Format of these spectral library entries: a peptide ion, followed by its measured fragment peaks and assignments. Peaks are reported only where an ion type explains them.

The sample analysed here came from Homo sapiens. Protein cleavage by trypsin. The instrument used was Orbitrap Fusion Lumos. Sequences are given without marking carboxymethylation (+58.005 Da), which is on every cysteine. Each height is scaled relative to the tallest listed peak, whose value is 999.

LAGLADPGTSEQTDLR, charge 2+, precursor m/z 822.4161
1) 143.117 ... 47 [int(GL-CO)]
2) 157.133 ... 36 [a2]
3) 171.112 ... 43 [int(GL)]
4) 175.118 ... 43 [y1]
5) 185.127 ... 64 [b2]
6) 242.149 ... 337 [b3]
7) 288.203 ... 151 [y2]
8) 300.155 ... 34 [int(LAD)]
9) 313.186 ... 83 [int(AGLA)]
10) 327.239 ... 143 [a4]
11) 355.232 ... 39 [b4]
12) 357.177 ... 54 [int(GLAD)]
13) 541.298 ... 68 [b6]
14) 552.268 ... 171 [y10²⁺]
15) 609.788 ... 40 [y11²⁺]
16) 632.334 ... 33 [y5]
17) 848.413 ... 94 [y7]
18) 949.454 ... 62 [y8]
19) 1006.480 ... 83 [y9]
20) 1086.512 ... 36 [y10-NH3]
21) 1103.529 ... 999 [y10]
22) 1218.560 ... 230 [y11]
23) 1289.602 ... 145 [y12]
Chance of being right: 0.99

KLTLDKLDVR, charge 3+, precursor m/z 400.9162
1) 158.092 ... 39 [y1-NH3]
2) 175.118 ... 204 [y1]
3) 187.144 ... 258 [int(LT-CO)]
4) 197.130 ... 67 [int(LT-H2O)]
5) 215.139 ... 115 [int(LT)]
6) 216.135 ... 43 [int(DK-CO)]
7) 225.159 ... 44 [b2-NH3]
8) 244.128 ... 79 [int(DK)]
9) 274.187 ... 999 [y2]
10) 307.188 ... 33 [y5-NH3²⁺]
11) 315.699 ... 51 [y5²⁺]
12) 330.166 ... 42 [int(TLD)]
13) 357.214 ... 38 [int(LDK)]
14) 373.213 ... 57 [y6²⁺]
15) 389.209 ... 261 [y3]
16) 395.241 ... 53 [prec-NH3³⁺]
17) 429.755 ... 89 [y7²⁺]
18) 480.279 ... 126 [y8²⁺]
19) 502.291 ... 206 [y4]
20) 527.817 ... 41 [y9-H2O²⁺]
21) 536.819 ... 99 [y9²⁺]
22) 553.336 ... 34 [b5-H2O]
23) 554.318 ... 49 [b5-NH3]
24) 571.344 ... 76 [b5]
25) 613.368 ... 47 [y5-NH3]
26) 630.390 ... 147 [y5]
27) 699.441 ... 33 [b6]
28) 745.419 ... 263 [y6]
29) 858.500 ... 114 [y7]
Chance of being right: 0.99